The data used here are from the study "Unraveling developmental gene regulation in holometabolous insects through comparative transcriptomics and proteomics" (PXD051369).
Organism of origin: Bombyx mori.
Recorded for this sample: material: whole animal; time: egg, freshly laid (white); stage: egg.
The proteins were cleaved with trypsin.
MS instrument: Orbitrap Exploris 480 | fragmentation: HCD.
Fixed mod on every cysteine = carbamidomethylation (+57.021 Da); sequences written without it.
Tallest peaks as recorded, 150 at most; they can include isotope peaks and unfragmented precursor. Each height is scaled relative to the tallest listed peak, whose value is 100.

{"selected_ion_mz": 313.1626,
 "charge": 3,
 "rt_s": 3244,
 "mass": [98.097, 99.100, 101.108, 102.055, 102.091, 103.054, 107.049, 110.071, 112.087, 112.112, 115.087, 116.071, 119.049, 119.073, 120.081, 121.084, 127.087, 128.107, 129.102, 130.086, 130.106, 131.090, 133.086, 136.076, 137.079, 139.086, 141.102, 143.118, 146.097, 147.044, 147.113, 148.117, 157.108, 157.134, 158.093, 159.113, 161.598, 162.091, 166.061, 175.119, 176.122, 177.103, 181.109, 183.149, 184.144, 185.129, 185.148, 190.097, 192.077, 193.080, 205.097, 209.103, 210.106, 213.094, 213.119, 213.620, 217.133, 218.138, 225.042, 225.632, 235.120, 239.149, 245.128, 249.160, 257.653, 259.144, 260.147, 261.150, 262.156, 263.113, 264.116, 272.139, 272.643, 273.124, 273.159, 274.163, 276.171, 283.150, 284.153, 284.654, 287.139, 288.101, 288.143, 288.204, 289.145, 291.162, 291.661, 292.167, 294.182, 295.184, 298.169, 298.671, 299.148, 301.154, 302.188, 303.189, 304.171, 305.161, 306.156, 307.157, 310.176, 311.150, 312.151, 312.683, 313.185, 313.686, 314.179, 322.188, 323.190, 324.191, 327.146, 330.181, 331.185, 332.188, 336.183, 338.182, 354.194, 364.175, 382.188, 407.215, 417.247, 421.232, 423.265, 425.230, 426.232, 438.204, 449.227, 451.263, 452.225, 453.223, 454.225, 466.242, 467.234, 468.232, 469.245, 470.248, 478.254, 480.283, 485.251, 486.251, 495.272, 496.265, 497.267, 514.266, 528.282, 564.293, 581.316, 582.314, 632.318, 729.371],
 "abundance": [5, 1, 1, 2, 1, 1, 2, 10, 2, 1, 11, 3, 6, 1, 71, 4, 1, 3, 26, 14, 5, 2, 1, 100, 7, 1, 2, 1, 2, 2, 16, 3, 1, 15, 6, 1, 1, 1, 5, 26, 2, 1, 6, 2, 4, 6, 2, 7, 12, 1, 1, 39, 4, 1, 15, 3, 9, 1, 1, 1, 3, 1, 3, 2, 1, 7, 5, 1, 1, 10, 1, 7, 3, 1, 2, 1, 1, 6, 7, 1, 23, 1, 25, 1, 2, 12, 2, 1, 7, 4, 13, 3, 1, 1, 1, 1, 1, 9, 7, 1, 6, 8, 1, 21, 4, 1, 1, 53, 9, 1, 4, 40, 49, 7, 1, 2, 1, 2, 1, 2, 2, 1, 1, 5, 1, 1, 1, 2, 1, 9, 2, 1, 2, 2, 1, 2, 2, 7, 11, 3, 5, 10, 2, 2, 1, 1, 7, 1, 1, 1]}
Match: AHPFYFR (confidence 0.90)
PTMs: none | Molecular formula: C47H60N12O9 | Calculated mass: 936.4606 Da | Matched intensity: 45% | Species: Bombyx mori | Neutral mass: 936.466 Da | Stretches of unproven order: A1-H2
Marked peaks: {"136.076": "imm Y", "120.081": "imm F", "322.188": "y(2)", "209.103": "b(2)", "175.119": "y(1)", "288.143": "b(3)-H2O", "485.251": "y(3)", "110.071": "imm H", "453.223": "b(4)", "217.133": "internal PF-CO", "323.190": "y(2)+i", "305.161": "y(2)-NH3", "306.156": "b(3)", "137.079": "imm Y+i", "158.093": "y(1)-NH3", "181.109": "a(2)", "425.230": "a(4)", "121.084": "imm F+i", "210.106": "b(2)+i", "245.128": "internal PF", "486.251": "y(3)+i", "235.120": "internal HP", "289.145": "b(3)-H2O+i", "454.225": "b(4)+i", "112.087": "imm R-NH3", "176.122": "y(1)+i", "157.108": "y(1)-H2O", "729.371": "y(5)", "632.318": "y(4)", "161.598": "y(2)(2+)", "324.191": "y(2)+2i", "426.232": "a(4)+i", "218.138": "internal PF-CO+i", "307.157": "b(3)+i", "382.188": "internal HPF"}